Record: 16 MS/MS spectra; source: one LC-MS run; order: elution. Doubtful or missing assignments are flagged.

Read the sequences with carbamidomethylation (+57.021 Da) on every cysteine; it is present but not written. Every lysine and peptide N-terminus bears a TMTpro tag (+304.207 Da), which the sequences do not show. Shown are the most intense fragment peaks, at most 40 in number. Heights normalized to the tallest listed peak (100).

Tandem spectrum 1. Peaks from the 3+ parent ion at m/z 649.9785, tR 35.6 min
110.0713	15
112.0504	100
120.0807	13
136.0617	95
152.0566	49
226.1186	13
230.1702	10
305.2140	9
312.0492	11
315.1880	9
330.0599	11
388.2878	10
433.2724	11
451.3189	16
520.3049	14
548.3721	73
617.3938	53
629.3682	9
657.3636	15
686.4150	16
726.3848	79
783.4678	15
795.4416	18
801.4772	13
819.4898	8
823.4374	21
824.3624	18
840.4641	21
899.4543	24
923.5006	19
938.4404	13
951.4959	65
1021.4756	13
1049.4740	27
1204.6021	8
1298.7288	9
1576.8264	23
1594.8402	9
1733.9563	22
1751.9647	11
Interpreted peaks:
451.3189  y1+
548.3721  y2+
899.4543  y5+
433.2724  b1+
520.3049  b2+
657.3636  b3+
824.3624  b4+
1049.4740  b6+
617.3938  y3-H3PO4+
801.4772  y5-H3PO4+
726.3848  b4-H3PO4+
823.4374  b5-H3PO4+
951.4959  b6-H3PO4+
629.3682  a3+
1021.4756  a6+
226.1186  int. PQ
110.0713  H immonium
305.2140  cleaved tag
Candidate: QSHS(+79.97)PQPSS(+79.97)PK - good, 95%

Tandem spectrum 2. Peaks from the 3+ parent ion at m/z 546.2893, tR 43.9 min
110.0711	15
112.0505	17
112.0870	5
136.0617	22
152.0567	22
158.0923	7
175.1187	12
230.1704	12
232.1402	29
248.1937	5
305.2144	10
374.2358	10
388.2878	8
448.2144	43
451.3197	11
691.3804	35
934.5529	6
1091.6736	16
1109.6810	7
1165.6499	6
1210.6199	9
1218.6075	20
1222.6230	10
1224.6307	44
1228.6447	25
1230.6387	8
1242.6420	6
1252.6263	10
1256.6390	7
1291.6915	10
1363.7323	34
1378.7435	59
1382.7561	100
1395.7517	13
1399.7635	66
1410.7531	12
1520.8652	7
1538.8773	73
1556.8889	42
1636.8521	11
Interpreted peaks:
175.1187  y1+
232.1402  y2+
448.2144  y4+
1165.6499  y8+
158.0923  y1-NH3+
1091.6736  b5-H3PO4+
1636.8521  precursor+
112.0870  R-NH3 immonium
305.2144  cleaved tag
Candidate: S(+79.97)LGKDSEGR - good, 90%

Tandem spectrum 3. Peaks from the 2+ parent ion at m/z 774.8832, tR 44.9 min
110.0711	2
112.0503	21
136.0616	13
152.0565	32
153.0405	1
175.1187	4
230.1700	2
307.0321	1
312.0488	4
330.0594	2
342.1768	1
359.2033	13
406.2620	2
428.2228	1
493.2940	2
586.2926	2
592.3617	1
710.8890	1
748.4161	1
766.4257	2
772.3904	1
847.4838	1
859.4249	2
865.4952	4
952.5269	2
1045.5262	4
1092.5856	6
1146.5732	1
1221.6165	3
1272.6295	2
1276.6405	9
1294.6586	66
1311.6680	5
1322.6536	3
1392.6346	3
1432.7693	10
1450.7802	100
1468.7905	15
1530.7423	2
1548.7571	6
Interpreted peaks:
175.1187  y1+
359.2033  y3+
406.2620  b1+
493.2940  b2+
592.3617  b3+
766.4257  b5+
865.4952  b6+
952.5269  b7+
342.1768  y3-NH3+
428.2228  y4-H3PO4+
586.2926  y6-H3PO4+
772.3904  y8-H3PO4+
859.4249  y9-H3PO4+
1045.5262  y11-H3PO4+
748.4161  b5-H2O+
847.4838  b6-H2O+
1092.5856  b9-H3PO4+
1548.7571  precursor+
Candidate: TSVSSVSAS(+79.97)PSR - good, 90%

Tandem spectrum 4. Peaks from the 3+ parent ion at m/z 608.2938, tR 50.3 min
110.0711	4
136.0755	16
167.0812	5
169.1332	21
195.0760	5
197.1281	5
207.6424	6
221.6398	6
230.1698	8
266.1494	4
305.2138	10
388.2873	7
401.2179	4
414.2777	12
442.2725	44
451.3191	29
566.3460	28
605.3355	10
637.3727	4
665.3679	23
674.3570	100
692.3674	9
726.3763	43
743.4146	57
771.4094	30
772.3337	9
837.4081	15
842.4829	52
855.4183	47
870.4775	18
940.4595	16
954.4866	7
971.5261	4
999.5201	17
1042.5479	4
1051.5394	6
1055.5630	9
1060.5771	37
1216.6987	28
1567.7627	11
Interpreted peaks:
451.3191  y1+
566.3460  y2+
726.3763  y3+
855.4183  y4+
954.4866  y5+
1051.5394  y6+
442.2725  b1+
221.6398  b1++
605.3355  b2+
772.3337  b3+
837.4081  y4-H2O+
674.3570  b3-H3PO4+
771.4094  b4-H3PO4+
870.4775  b5-H3PO4+
999.5201  b6-H3PO4+
414.2777  a1+
169.1332  int. PV-CO
197.1281  int. PV
110.0711  H immonium
136.0755  Y immonium
305.2138  cleaved tag
Candidate: HYS(+79.97)PVECDK - firm, 99%

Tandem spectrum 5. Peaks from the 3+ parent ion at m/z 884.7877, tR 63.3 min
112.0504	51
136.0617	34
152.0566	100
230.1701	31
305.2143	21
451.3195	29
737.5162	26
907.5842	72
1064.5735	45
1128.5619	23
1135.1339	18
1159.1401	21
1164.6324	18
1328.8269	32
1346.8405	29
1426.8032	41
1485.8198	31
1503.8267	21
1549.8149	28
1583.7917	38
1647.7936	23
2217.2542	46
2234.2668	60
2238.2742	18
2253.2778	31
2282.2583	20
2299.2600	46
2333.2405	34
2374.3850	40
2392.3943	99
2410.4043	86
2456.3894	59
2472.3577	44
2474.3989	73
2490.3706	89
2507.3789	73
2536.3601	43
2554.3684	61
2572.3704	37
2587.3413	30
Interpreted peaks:
451.3195  y1+
1128.5619  y8+
1647.7936  y12+
737.5162  b1+
1064.5735  y8-CH4SO+
1549.8149  y12-H3PO4+
1583.7917  y12-CH4SO+
907.5842  b3-H3PO4+
1426.8032  b7-H3PO4+
305.2143  cleaved tag
Candidate: KST(+79.97)PVRS(+79.97)PGGSTMM(+15.99)K - tentative, 45% / KST(+79.97)PVRS(+79.97)PGGSTM(+15.99)MK - speculative, 35%

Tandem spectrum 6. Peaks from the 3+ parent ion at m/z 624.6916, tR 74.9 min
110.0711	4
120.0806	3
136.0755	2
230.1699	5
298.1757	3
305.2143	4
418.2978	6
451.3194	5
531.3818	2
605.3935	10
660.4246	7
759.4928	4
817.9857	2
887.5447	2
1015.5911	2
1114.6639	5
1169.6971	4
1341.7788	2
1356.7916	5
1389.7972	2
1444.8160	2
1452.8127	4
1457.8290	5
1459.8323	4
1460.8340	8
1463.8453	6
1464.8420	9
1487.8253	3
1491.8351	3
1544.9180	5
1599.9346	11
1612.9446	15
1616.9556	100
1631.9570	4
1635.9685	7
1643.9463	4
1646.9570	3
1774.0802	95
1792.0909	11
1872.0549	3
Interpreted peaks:
451.3194  y1+
605.3935  y3+
418.2978  b1+
531.3818  b2+
660.4246  b3+
759.4928  b4+
887.5447  b5+
1015.5911  y7-H3PO4+
1114.6639  y8-H3PO4+
1356.7916  y10-H3PO4+
1169.6971  b8-H3PO4+
1872.0549  precursor+
305.2143  cleaved tag
Candidate: LLEVQGS(+79.97)RPGK - good, 90%

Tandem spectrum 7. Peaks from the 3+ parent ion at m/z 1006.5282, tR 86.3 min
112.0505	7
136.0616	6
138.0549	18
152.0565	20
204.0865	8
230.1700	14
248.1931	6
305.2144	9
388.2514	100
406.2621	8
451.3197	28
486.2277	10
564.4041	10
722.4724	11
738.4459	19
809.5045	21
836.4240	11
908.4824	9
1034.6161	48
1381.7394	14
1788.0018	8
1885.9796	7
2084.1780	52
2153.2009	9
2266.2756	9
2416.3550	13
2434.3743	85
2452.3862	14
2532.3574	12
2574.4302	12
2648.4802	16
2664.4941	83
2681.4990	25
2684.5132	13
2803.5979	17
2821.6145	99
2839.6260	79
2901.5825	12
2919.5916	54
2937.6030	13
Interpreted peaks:
451.3197  y1+
564.4041  y2+
722.4724  y4+
809.5045  y5+
1034.6161  y7+
2084.1780  y16+
2532.3574  y20+
486.2277  b1+
2153.2009  y17-H3PO4+
2266.2756  y18-H3PO4+
2434.3743  y20-H3PO4+
836.4240  b5-H3PO4+
1885.9796  b14-H3PO4+
305.2144  cleaved tag
Candidate: T(+79.97)PALS(+79.97)PQRPLTTQQPQSGTLK - good, 90%

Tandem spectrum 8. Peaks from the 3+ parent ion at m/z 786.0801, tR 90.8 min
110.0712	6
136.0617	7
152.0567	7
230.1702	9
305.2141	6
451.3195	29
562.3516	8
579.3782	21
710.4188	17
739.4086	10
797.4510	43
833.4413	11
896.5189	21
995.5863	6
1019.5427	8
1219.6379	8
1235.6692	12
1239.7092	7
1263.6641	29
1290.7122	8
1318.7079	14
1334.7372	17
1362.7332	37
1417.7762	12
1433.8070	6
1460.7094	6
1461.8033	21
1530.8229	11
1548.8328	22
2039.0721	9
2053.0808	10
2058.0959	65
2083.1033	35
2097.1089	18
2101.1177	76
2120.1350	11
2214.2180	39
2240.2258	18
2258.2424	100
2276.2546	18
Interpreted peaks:
451.3195  y1+
579.3782  y2+
710.4188  y3+
797.4510  y4+
896.5189  y5+
995.5863  y6+
1239.7092  y8+
1460.7094  b10+
562.3516  y2-NH3+
833.4413  b5-H2O+
1019.5427  b7-H3PO4+
1263.6641  b9-H3PO4+
1362.7332  b10-H3PO4+
1461.8033  b11-H3PO4+
1548.8328  b12-H3PO4+
305.2141  cleaved tag
Candidate: STSRDVS(+79.97)PFVVSMQK - tentative, 55% / S(+79.97)TSRDVSPFVVSMQK - speculative, 15% / STS(+79.97)RDVSPFVVSMQK - speculative, 15% / ST(+79.97)SRDVSPFVVSMQK - speculative, 10%

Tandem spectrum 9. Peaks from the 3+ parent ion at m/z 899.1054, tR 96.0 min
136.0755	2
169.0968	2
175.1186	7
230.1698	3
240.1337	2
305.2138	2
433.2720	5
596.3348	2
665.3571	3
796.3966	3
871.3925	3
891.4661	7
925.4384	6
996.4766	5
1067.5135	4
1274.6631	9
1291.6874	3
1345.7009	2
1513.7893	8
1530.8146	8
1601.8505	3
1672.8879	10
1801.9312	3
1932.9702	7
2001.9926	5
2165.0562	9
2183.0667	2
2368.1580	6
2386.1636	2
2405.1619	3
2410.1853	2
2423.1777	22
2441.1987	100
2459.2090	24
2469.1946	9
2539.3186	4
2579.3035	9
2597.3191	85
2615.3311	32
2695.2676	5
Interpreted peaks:
175.1186  y1+
891.4661  y8+
1291.6874  y11+
1530.8146  y14+
1601.8505  y15+
1672.8879  y16+
1801.9312  y17+
1932.9702  y18+
433.2720  b1+
596.3348  b2+
1274.6631  y11-NH3+
1345.7009  y12-NH3+
1513.7893  y14-NH3+
2001.9926  y19-H3PO4+
2165.0562  y20-H3PO4+
665.3571  b3-H3PO4+
796.3966  b4-H3PO4+
925.4384  b5-H3PO4+
996.4766  b6-H3PO4+
1067.5135  b7-H3PO4+
240.1337  int. AAP
136.0755  Y immonium
305.2138  cleaved tag
Candidate: QYS(+79.97)MEAAPAAPFRPSQGFLSR - firm, 99%

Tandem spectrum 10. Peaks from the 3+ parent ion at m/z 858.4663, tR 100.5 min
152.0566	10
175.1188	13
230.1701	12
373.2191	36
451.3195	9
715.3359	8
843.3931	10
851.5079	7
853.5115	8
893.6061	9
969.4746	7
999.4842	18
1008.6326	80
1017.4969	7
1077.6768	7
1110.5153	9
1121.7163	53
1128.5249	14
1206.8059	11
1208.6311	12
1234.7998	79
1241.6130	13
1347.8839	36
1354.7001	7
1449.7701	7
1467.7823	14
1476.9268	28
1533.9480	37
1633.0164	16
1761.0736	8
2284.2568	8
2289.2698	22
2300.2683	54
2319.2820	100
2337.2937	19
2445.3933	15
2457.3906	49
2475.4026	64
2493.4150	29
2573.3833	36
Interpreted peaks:
175.1188  y1+
373.2191  y3+
893.6061  b3+
1008.6326  b4+
1121.7163  b5+
1234.7998  b6+
1347.8839  b7+
1476.9268  b8+
1533.9480  b9+
1633.0164  b10+
1761.0736  b11+
715.3359  y7-H3PO4+
843.3931  y8-H3PO4+
999.4842  y10-H3PO4+
1128.5249  y11-H3PO4+
1241.6130  y12-H3PO4+
1354.7001  y13-H3PO4+
1467.7823  y14-H3PO4+
1206.8059  a6+
2573.3833  precursor+
Candidate: KGVDLLLEGVQGESS(+79.97)PTR - good, 85% / KGVDLLLEGVQGES(+79.97)SPTR - speculative, 15%

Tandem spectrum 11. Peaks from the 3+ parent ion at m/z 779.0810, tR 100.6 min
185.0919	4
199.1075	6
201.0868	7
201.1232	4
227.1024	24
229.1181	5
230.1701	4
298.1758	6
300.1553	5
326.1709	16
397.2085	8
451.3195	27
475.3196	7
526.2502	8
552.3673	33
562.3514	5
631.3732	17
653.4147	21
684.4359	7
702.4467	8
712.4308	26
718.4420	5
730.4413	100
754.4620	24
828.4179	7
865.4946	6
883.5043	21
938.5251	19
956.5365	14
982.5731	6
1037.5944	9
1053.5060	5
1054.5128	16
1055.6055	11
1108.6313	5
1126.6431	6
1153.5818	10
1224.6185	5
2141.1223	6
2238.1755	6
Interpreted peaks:
451.3195  y1+
552.3673  y2+
653.4147  y3+
754.4620  y4+
883.5043  y5+
982.5731  y6+
475.3196  b2+
562.3514  b3+
828.4179  b5+
1054.5128  b7+
1153.5818  b8+
1224.6185  b9+
865.4946  y5-H2O+
631.3732  b4-H3PO4+
730.4413  b5-H3PO4+
956.5365  b7-H3PO4+
1055.6055  b8-H3PO4+
1126.6431  b9-H3PO4+
199.1075  int. PE-CO
201.0868  int. AE
201.1232  int. LS
227.1024  int. PE
229.1181  int. EV
300.1553  int. EVA
326.1709  int. VPE
397.2085  int. PEVA
526.2502  int. PEVAE
Candidate: GLSS(+79.97)VPEVAEVETTTK - firm, 98%

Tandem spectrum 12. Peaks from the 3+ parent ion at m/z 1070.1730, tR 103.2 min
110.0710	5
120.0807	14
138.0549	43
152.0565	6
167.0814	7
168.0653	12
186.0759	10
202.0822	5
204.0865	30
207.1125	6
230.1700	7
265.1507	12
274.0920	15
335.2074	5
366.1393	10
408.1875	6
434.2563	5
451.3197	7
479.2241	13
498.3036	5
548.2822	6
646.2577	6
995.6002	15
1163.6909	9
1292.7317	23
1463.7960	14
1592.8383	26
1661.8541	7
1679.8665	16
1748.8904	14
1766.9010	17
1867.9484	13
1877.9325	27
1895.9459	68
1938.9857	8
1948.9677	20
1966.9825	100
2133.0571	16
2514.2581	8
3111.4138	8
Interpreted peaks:
265.1507  y2+
434.2563  b1+
995.6002  b3+
498.3036  b3++
1163.6909  b5+
1292.7317  b6+
1463.7960  b8+
1592.8383  b9+
1679.8665  b10+
1766.9010  b11+
1895.9459  b12+
1966.9825  b13+
1661.8541  b10-H2O+
1748.8904  b11-H2O+
1877.9325  b12-H2O+
1948.9677  b13-H2O+
2133.0571  b15-H3PO4+
2514.2581  b19-H3PO4+
1867.9484  a12+
1938.9857  a13+
202.0822  int. NS
646.2577  int. PS(+79.97)PVNA
120.0807  F immonium
Candidate: EKEPAEGNESSEAPS(+79.97)PVNAMNSFV - good, 90% / EKEPAEGNESSEAPSPVNAMNS(+79.97)FV - speculative, 5%

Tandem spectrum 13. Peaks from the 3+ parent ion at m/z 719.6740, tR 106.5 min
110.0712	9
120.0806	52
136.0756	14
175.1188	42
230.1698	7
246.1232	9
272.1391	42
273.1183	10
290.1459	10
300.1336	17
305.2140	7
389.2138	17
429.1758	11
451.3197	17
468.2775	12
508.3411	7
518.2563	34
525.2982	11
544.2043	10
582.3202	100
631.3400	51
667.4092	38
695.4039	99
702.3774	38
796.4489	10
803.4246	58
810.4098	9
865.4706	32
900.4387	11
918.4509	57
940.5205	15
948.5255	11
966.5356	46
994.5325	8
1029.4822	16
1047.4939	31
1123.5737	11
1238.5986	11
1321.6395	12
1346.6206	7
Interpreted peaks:
175.1188  y1+
290.1459  y2+
389.2138  y3+
518.2563  y4+
631.3400  y5+
702.3774  y6+
803.4246  y7+
468.2775  b1+
525.2982  b2+
582.3202  b3+
695.4039  b4+
796.4489  b5+
273.1183  y2-NH3+
900.4387  y8-NH3+
1029.4822  y9-NH3+
865.4706  b6-H3PO4+
667.4092  a4+
120.0806  F immonium
136.0756  Y immonium
305.2140  cleaved tag
Candidate: YGGITS(+79.97)FENTAIEVDR as its M+1 isotope - good, 90%

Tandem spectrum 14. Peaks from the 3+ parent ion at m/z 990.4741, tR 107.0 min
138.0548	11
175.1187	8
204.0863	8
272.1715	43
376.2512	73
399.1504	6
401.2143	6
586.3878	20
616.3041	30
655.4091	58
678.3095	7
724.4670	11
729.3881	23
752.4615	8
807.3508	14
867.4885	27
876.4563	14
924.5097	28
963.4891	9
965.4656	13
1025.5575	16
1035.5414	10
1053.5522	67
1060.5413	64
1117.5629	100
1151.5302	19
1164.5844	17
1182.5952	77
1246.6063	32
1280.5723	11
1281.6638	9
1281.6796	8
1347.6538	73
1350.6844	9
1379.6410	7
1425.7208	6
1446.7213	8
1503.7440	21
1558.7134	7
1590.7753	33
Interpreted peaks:
175.1187  y1+
272.1715  y2+
401.2143  y3+
616.3041  y5+
729.3881  y6+
876.4563  y7+
963.4891  y8+
1060.5413  y9+
1117.5629  y10+
1246.6063  y11+
1347.6538  y12+
1446.7213  y13+
1503.7440  y14+
1590.7753  y15+
376.2512  b1+
586.3878  b3+
965.4656  b6+
1151.5302  b8+
1280.5723  b9+
1379.6410  b10+
655.4091  b4-H3PO4+
752.4615  b5-H3PO4+
867.4885  b6-H3PO4+
924.5097  b7-H3PO4+
1053.5522  b8-H3PO4+
1182.5952  b9-H3PO4+
1281.6638  b10-H3PO4+
1425.7208  b12-H3PO4+
399.1504  int. PDGE
Candidate: APLS(+79.97)PDGEEVSGVTEGPSFLSQEPR - firm, 99%

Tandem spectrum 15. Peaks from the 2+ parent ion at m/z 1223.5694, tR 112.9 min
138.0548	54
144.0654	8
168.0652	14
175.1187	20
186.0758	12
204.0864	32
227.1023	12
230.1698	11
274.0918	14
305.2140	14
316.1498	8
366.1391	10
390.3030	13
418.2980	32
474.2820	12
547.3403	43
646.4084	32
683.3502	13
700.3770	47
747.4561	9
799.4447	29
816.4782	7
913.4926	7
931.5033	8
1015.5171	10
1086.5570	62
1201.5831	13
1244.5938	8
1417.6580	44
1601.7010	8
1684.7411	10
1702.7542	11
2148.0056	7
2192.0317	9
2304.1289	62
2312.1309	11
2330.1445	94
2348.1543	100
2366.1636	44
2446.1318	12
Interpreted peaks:
175.1187  y1+
474.2820  y3+
700.3770  y5+
799.4447  y6+
1015.5171  y8+
1086.5570  y9+
1201.5831  y10+
1417.6580  y12+
418.2980  b1+
547.3403  b2+
646.4084  b3+
747.4561  b4+
683.3502  y5-NH3+
1601.7010  y14-H3PO4+
1702.7542  y15-H3PO4+
816.4782  b5-H3PO4+
931.5033  b6-H3PO4+
390.3030  a1+
2446.1318  precursor+
227.1023  int. PE
316.1498  int. SEV
305.2140  cleaved tag
Candidate: LEVTS(+79.97)DSEDASEVPEWLR - firm, 98%

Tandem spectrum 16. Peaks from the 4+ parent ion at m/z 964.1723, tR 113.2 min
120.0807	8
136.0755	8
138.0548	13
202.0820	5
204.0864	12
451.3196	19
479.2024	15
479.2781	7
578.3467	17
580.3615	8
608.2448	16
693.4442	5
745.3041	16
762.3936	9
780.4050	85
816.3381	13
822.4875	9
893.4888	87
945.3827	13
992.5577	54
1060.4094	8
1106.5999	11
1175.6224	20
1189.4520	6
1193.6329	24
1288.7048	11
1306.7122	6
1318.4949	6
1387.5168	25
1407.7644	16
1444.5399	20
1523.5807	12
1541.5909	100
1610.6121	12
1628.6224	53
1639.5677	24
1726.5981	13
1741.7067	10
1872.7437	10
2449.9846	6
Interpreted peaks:
479.2024  y4+
608.2448  y5+
745.3041  y6+
816.3381  y7+
945.3827  y8+
1060.4094  y9+
1189.4520  y10+
1318.4949  y11+
1639.5677  y14+
1726.5981  y15+
479.2781  b2+
578.3467  b3+
780.4050  b5+
893.4888  b6+
992.5577  b7+
1106.5999  b8+
1193.6329  b9+
1306.7122  b10+
1407.7644  b11+
1387.5168  y12-H3PO4+
1444.5399  y13-H3PO4+
1541.5909  y14-H3PO4+
1628.6224  y15-H3PO4+
1741.7067  y16-H3PO4+
1872.7437  y17-H3PO4+
2449.9846  y22-H3PO4+
762.3936  b5-H2O+
1175.6224  b9-H2O+
1288.7048  b10-H2O+
202.0820  int. NS
Candidate: SSVSDLVNSLTSEM(+15.99)LMLSPGS(+79.97)EEDEAHEGCSR - firm, 99%

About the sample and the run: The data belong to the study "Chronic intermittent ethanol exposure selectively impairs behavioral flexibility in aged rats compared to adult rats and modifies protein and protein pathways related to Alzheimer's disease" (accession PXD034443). The biological material was derived from Rattus norvegicus. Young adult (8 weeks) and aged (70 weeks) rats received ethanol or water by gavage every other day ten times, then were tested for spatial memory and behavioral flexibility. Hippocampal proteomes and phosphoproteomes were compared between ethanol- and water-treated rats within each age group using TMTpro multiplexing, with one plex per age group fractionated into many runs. Sample details: material: hippocampus; time: young adult (8 weeks old at start); extract: phosphopeptide enrichment; tmt mix: ethanol gavage and water gavage rats; fraction: 10. Proteolysis was carried out with trypsin. MS/MS acquired on Q Exactive HF.